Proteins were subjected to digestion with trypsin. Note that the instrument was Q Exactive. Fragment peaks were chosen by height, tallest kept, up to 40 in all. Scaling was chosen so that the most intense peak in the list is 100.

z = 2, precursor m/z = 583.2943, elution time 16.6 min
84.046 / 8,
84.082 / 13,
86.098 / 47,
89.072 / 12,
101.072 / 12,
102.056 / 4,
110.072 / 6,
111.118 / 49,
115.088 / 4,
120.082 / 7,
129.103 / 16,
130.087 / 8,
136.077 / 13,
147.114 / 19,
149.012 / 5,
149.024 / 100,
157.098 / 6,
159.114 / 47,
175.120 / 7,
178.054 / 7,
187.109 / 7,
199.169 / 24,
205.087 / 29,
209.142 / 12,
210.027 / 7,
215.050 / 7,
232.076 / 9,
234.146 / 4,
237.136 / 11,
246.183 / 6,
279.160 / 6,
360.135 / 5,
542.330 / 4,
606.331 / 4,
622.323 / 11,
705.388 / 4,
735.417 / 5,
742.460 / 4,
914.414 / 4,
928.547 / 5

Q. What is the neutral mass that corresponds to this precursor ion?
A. The expression (m/z − 1.00728) × 2 evaluates to 1164.574 Da.

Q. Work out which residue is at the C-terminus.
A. The residue is lysine (K).

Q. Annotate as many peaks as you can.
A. y(1) at 147.114, y(2) at 234.146, y(6) at 622.323, y(7) at 735.417, b(2) at 232.076, b(3) at 360.135, y(1)-H2O at 129.103, y(1)-NH3 at 130.087, b(9)-H2O at 914.414, immonium Q-NH3 at 84.046, immonium K-NH3 at 84.082, immonium L/I at 86.098, immonium Q at 101.072

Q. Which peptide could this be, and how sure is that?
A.
* AC(cam)QALGAM(ox)LSK | 99%